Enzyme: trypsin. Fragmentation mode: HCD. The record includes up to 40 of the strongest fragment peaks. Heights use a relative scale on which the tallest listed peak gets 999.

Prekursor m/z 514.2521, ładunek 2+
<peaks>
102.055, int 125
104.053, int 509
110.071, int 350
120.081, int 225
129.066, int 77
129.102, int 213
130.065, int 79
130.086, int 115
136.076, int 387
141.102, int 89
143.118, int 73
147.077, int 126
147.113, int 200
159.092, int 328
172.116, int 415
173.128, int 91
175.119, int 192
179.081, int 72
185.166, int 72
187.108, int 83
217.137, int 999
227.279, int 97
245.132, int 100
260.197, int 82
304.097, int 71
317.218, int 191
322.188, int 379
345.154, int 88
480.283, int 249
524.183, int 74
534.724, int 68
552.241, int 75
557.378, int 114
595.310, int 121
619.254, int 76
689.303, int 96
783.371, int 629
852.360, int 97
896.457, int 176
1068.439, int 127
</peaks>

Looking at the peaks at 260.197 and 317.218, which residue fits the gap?
Subtraction gives 57.021, which matches the residue mass of glycine (G) (57.021).

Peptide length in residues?
The peptide has 9 residues.

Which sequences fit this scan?
1) MLGMDYGLK, 99%

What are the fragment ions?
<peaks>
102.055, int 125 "?"
104.053, int 509 "immonium M"
110.071, int 350 "?"
120.081, int 225 "?"
129.066, int 77 "?"
129.102, int 213 "y1-H2O"
130.065, int 79 "?"
130.086, int 115 "y1-NH3"
136.076, int 387 "immonium Y"
141.102, int 89 "?"
143.118, int 73 "?"
147.077, int 126 "?"
147.113, int 200 "y1"
159.092, int 328 "?"
172.116, int 415 "?"
173.128, int 91 "?"
175.119, int 192 "?"
179.081, int 72 "?"
185.166, int 72 "?"
187.108, int 83 "?"
217.137, int 999 "a2"
227.279, int 97 "?"
245.132, int 100 "b2"
260.197, int 82 "y2"
304.097, int 71 "internal GMD"
317.218, int 191 "y3"
322.188, int 379 "?"
345.154, int 88 "?"
480.283, int 249 "y4"
524.183, int 74 "?"
534.724, int 68 "?"
552.241, int 75 "?"
557.378, int 114 "?"
595.310, int 121 "y5"
619.254, int 76 "?"
689.303, int 96 "?"
783.371, int 629 "y7"
852.360, int 97 "?"
896.457, int 176 "y8"
1068.439, int 127 "?"
</peaks>

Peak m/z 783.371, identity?
m/z 783.371 is y7: the last 7 residues (GMDYGLK), charge 1+.

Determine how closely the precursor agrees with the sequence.
Calculation gives m/z 514.2512, hence an error of +1.8 ppm.

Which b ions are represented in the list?
b2.

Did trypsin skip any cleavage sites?
No.